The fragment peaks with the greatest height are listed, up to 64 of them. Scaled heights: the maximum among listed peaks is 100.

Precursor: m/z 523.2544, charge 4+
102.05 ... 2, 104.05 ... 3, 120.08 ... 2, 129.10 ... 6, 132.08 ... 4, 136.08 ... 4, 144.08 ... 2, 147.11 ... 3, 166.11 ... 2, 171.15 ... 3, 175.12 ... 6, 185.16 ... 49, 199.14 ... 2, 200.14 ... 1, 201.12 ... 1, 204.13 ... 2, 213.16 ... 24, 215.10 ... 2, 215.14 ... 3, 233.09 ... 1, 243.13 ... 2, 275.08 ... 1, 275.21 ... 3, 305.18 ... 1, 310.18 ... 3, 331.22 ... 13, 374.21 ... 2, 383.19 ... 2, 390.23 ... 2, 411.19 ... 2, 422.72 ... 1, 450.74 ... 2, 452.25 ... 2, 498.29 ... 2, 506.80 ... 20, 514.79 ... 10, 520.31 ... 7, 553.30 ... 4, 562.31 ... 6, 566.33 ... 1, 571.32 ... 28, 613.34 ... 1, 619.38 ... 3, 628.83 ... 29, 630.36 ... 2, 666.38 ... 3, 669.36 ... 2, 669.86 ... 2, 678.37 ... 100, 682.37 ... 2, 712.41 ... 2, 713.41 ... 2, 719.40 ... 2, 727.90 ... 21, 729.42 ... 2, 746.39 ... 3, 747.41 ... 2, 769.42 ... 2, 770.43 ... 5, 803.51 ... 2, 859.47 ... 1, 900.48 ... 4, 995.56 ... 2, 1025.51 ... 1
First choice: MEC[Carbamidomethyl]EMEKPYILIYDKK
Match confidence: good
Other candidates: none close
Modified residues: carbamidomethylation on C3
Formula: C93H148N20O28S3
Theoretical neutral mass: 2088.9934 Da
Intensity explained: 7%
Bond coverage: 5 of 15
Residues the ladder does not order: M1-L11
Peak labels:
102.05 ... 2 (imm E), 104.05 ... 3 (imm M), 120.08 ... 2 (none), 129.10 ... 6 (y1-H2O), 132.08 ... 4 (none), 136.08 ... 4 (imm Y), 144.08 ... 2 (none), 147.11 ... 3 (y1), 166.11 ... 2 (none), 171.15 ... 3 (none), 175.12 ... 6 (none), 185.16 ... 49 (none), 199.14 ... 2 (none), 200.14 ... 1 (none), 201.12 ... 1 (none), 204.13 ... 2 (none), 213.16 ... 24 (none), 215.10 ... 2 (none), 215.14 ... 3 (none), 233.09 ... 1 (a2), 243.13 ... 2 (none), 275.08 ... 1 (none), 275.21 ... 3 (y2), 305.18 ... 1 (none), 310.18 ... 3 (none), 331.22 ... 13 (none), 374.21 ... 2 (none), 383.19 ... 2 (none), 390.23 ... 2 (y3), 411.19 ... 2 (none), 422.72 ... 1 (none), 450.74 ... 2 (none), 452.25 ... 2 (none), 498.29 ... 2 (none), 506.80 ... 20 (none), 514.79 ... 10 (none), 520.31 ... 7 (none), 553.30 ... 4 (y4), 562.31 ... 6 (none), 566.33 ... 1 (none), 571.32 ... 28 (none), 613.34 ... 1 (none), 619.38 ... 3 (none), 628.83 ... 29 (none), 630.36 ... 2 (none), 666.38 ... 3 (y5), 669.36 ... 2 (none), 669.86 ... 2 (none), 678.37 ... 100 (none), 682.37 ... 2 (none), 712.41 ... 2 (none), 713.41 ... 2 (none), 719.40 ... 2 (none), 727.90 ... 21 (none), 729.42 ... 2 (none), 746.39 ... 3 (none), 747.41 ... 2 (none), 769.42 ... 2 (none), 770.43 ... 5 (none), 803.51 ... 2 (none), 859.47 ... 1 (none), 900.48 ... 4 (none), 995.56 ... 2 (none), 1025.51 ... 1 (none)

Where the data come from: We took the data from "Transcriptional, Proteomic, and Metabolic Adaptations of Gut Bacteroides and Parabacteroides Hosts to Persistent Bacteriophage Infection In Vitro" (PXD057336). Protease used: trypsin. Spectra were recorded on Orbitrap Exploris 480 using HCD fragmentation.